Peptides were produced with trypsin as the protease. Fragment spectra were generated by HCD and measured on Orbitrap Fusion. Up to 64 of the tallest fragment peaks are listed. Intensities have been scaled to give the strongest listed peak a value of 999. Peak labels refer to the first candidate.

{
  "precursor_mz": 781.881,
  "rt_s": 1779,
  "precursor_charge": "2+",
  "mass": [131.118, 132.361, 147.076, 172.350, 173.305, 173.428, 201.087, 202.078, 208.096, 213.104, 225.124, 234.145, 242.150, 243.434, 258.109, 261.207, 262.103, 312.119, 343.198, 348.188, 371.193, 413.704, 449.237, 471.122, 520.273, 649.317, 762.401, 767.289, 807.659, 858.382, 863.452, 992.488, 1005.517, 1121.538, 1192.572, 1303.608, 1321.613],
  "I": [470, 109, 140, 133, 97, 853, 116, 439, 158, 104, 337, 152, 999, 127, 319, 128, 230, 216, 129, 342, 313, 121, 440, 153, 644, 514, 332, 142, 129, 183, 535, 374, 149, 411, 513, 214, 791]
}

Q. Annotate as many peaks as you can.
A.
201.087 → int(EA)
225.124 → b_2-NH3
234.145 → y_2
242.150 → b_2
258.109 → int(QE)
343.198 → a_3
348.188 → y_3
371.193 → b_3
449.237 → y_4
520.273 → y_5
649.317 → y_6
762.401 → y_7
863.452 → y_8
992.488 → y_9
1121.538 → y_10
1192.572 → y_11
1303.608 → y_12-H2O
1321.613 → y_12

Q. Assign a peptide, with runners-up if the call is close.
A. LQEAEETIEATNSK [almost certain, 99%]

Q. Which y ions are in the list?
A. y2, y3, y4, y5, y6, y7, y8, y9, y10, y11 and y12.

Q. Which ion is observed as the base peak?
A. m/z 242.150 corresponds to b_2, i.e. the first 2 residues (LQ), charge 1+.